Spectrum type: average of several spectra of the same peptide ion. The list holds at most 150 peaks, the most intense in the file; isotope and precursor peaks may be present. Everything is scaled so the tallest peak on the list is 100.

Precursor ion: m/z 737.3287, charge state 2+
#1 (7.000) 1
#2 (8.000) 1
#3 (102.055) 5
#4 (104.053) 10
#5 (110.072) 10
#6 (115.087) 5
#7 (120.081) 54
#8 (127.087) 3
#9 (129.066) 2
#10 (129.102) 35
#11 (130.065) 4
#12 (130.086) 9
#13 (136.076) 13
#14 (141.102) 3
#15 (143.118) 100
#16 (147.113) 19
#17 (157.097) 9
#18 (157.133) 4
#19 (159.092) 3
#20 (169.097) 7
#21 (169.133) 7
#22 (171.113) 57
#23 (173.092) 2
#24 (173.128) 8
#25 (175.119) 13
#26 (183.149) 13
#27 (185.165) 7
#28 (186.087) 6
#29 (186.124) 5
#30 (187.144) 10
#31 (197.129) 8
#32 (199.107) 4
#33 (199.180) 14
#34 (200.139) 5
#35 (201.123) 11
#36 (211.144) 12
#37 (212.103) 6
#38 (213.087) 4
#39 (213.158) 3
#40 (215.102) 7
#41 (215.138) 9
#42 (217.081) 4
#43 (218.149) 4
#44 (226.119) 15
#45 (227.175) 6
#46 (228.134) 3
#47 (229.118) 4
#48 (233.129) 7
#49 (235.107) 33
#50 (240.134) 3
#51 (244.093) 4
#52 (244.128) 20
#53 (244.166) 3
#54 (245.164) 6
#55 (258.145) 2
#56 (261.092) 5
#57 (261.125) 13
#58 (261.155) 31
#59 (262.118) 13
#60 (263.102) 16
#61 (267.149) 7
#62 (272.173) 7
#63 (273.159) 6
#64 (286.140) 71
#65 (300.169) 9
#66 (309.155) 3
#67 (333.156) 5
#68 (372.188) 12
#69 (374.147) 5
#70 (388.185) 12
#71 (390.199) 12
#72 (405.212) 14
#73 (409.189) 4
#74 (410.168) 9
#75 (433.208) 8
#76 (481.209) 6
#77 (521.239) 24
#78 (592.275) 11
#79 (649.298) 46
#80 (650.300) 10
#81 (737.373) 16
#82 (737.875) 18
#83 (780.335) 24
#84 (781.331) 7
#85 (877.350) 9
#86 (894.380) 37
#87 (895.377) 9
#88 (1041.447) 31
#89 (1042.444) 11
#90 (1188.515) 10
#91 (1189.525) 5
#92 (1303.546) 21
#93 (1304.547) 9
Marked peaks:
y1 147.113
y2 261.155
y3 390.199
y4 521.239
y5 592.275
y6 649.298
y7 780.335
y8 894.380
y9 1041.447
y10 1188.515
y11 1303.546
b2 171.113
b3 286.140
b4 433.208
y1-H2O 129.102
y1-NH3 130.086
y2-NH3 244.128
y3-H2O 372.188
y8-NH3 877.350
a2 143.118
a3 258.145
a4 405.212
GA internal 129.066
VD internal 215.102
DF-CO internal 235.107
EN internal 244.093
ME internal 261.092
FN internal 262.118
DF internal 263.102
NMGA internal 374.147
FFN internal 409.189
DFF internal 410.168
imm. E 102.055
imm. M 104.053
imm. F 120.081
y6 isotope 650.300
y7 isotope 781.331
y8 isotope 895.377
y9 isotope 1042.444
y10 isotope 1189.525
y11 isotope 1304.547
First choice: AVDFFNMGAMENK
Probability: 0.99
Runners-up: nothing close
PTMs: none
Explained intensity: 69%
Protein: Aminopeptidase N (pepN, P04825)
Position in protein: 254-266
Organism: Escherichia coli

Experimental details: The sample comes from Escherichia coli. Precursors were fragmented using HCD.